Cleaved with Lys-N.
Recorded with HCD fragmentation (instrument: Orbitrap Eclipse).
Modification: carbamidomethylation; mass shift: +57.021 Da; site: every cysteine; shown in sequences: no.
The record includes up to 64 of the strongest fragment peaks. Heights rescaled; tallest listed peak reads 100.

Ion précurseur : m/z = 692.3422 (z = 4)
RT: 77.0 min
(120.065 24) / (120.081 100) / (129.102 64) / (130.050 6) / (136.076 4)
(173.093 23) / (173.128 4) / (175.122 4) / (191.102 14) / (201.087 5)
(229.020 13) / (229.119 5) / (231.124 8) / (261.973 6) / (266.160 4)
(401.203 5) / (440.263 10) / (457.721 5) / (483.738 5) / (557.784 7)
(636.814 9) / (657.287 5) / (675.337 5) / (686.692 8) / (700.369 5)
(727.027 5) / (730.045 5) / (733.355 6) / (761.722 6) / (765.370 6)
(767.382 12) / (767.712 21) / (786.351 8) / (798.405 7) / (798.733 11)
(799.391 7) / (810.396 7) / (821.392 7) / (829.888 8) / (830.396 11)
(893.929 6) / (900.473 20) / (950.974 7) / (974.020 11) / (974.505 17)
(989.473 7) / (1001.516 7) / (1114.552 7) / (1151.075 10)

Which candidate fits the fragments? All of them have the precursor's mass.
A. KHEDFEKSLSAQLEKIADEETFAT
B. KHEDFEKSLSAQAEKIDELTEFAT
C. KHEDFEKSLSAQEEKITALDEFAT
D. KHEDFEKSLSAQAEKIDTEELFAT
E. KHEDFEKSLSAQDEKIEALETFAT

C. Matched b and y ion counts: 11 for A, 12 for B, 15 for C, 11 for D and 11 for E.

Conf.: very strong, 99%
Fragment ions:
120.07	y1
120.08	imm F
173.09	y2-H2O
191.10	y2
229.12	LD internal
266.16	b2
401.20	b10³⁺
457.72	b7²⁺
557.78	b9²⁺
636.81	b11²⁺
657.29	b5
675.34	y12-NH3²⁺
765.37	b13²⁺
767.38	b20³⁺
767.71	b20³⁺ isotope
786.35	b6
810.40	b21³⁺
829.89	b14²⁺
830.40	b14²⁺ isotope
893.93	b15²⁺
1114.55	b9